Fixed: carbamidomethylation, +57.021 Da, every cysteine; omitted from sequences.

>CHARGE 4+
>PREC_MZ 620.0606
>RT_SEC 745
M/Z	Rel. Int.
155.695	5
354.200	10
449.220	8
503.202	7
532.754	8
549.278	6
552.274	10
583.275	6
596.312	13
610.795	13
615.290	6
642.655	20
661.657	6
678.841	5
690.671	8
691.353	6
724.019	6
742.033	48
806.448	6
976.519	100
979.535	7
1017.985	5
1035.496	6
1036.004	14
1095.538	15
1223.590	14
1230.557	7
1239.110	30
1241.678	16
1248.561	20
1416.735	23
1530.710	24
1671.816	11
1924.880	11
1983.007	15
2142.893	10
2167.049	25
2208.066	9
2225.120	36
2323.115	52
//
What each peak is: y6 = 596.312 | y8 = 806.448 | y10 = 976.519 | y16 = 1530.710 | y20+++ = 642.655 | y21+++ = 661.657 | y22++ = 1035.496 | y22+++ = 690.671 | y23 = 2167.049 | y24+++ = 742.033 | y25 = 2323.115 | b7 = 552.274 | b14++ = 610.795 | parent++ = 1239.110 | y22++ iso1 = 1036.004
Best hit: GPVGPSGPP(ox)GKDGTSGHP(ox)GPIGPP(ox)GPR [30%]; alternatively none of these [70%]

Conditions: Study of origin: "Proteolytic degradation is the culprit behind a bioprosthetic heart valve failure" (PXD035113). The sample was taken from Homo sapiens. Enzyme: trypsin. The data come from maXis.